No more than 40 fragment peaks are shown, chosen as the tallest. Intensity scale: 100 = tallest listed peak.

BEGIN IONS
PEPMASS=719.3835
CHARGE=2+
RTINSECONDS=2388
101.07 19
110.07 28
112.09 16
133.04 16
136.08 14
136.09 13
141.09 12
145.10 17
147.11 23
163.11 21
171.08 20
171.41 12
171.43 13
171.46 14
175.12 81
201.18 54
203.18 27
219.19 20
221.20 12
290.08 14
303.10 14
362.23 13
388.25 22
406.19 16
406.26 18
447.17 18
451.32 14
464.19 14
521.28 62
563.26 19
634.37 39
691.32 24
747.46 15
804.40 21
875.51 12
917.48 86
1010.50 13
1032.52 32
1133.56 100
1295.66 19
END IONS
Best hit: [iTRAQ8plex]-TN[Deamidated]LLQVC[Carbamidomethyl]ER (very high)
Modified residues: an iTRAQ 8-plex tag on the N-terminus, deamidation on N2 and carbamidomethylation on C7; Precursor mass error: -5.3 ppm; Intensity explained: 50%; Residues the ladder does not order: C7-E8
What each peak is: y1 +R 175.12, y3 +C[Carbamidomethyl]E 464.19, y4 +V 563.26, y5 +Q 691.32, y6 +L 804.40, y7 +L 917.48, y8 +N[Deamidated] 1032.52, b1 +[iTRAQ8plex]-T 406.26, b2 +N[Deamidated] 521.28, b3 +L 634.37, b4 +L 747.46, b5 +Q 875.51, y3-NH3 447.17, int(C[Carbamidomethyl]E) 290.08, immonium Q 101.07, immonium R-NH3 112.09, immonium C(cam) 133.04

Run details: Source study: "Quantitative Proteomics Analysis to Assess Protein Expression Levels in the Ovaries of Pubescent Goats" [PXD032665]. The origin of the sample is Capra hircus. Conditions of this sample: strain: Anhui white goat; material: ovary; itraq mix: prepubertal and pubertal ovaries. Proteins were proteolysed with trypsin. The mass spectrometer used for acquisition was Q Exactive HF.